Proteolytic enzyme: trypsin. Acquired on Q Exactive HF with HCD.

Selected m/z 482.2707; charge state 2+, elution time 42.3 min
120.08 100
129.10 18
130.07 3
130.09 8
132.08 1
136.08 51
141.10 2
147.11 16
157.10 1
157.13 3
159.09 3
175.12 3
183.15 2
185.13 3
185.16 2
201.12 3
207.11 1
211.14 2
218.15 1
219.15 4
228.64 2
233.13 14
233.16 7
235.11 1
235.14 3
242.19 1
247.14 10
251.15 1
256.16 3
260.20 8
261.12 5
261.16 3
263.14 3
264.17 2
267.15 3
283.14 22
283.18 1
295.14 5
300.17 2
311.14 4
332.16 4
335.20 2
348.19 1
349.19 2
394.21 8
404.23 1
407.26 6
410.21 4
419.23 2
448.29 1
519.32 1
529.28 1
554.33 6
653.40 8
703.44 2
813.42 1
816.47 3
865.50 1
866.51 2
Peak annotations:
147.11,y_1
260.20,y_2
407.26,y_3
554.33,y_4
653.40,y_5
816.47,y_6
311.14,b_2
410.21,b_3
129.10,y_1-18
130.09,y_1-17
242.19,y_2-18
283.14,a_2
219.15,int. VF-28
233.16,int. FI-28
247.14,int. VF
261.16,int. FI
267.15,int. FF-28
295.14,int. FF
394.21,int. VFF
120.08,Imm-F
136.08,Imm-Y
Putative IDs:
#1 FYVFFIK	very strong, 99%
PTMs: none
Elemental formula: C53H70N8O9
Calculated mass: 962.5266 Da
Precursor error: +0.3 ppm
Cleavages seen: 6 of 6
Measured neutral mass: 962.527 Da